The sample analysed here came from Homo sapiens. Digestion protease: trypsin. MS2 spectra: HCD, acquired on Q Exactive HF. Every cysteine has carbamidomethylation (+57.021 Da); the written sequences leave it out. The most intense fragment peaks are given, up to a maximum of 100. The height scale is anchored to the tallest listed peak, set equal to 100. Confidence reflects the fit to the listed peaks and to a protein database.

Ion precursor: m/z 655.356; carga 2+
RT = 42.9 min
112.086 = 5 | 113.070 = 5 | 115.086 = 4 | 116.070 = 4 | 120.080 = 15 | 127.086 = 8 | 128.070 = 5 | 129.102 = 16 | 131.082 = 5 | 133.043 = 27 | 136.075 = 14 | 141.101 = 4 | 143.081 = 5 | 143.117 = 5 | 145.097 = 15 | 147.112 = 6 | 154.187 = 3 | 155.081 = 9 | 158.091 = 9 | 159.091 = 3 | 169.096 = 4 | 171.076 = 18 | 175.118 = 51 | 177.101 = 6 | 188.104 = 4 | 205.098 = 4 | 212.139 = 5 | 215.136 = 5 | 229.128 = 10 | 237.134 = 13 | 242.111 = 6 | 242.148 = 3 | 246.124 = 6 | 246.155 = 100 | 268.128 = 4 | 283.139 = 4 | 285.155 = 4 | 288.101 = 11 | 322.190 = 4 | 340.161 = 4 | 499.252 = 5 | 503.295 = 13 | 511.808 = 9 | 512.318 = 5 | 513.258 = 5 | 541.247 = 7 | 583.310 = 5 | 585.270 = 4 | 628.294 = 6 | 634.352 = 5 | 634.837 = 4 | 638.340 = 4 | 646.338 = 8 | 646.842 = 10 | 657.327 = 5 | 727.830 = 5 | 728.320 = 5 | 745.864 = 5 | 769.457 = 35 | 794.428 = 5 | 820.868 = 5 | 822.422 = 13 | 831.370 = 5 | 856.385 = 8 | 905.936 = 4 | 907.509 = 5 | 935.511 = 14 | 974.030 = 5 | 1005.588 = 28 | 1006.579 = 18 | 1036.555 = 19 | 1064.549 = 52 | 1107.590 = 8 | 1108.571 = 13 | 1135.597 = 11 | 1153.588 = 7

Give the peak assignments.
y1 175.12, y2 246.16, y7 769.46, y9^2 511.81, b1 128.07, b2 288.10, b7 822.42, b8 935.51, b9 1064.55, b10 1135.60, y1-NH3 158.09, y2-NH3 229.13, y9-NH3 1005.59, y9-NH3^2 503.30, y10-NH3^2 583.31, a7 794.43, a9 1036.56, a10 1107.59, p-NH3^2 646.84, imm. R-NH3 112.09, imm. C(cam) 133.04

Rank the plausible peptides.
(fo)-VCPRPLALEAR [0.85]

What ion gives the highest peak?
At m/z 246.155: y2, corresponding to the last 2 residues (AR), charge 1+.

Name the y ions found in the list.
y1, y2, y7 and y9.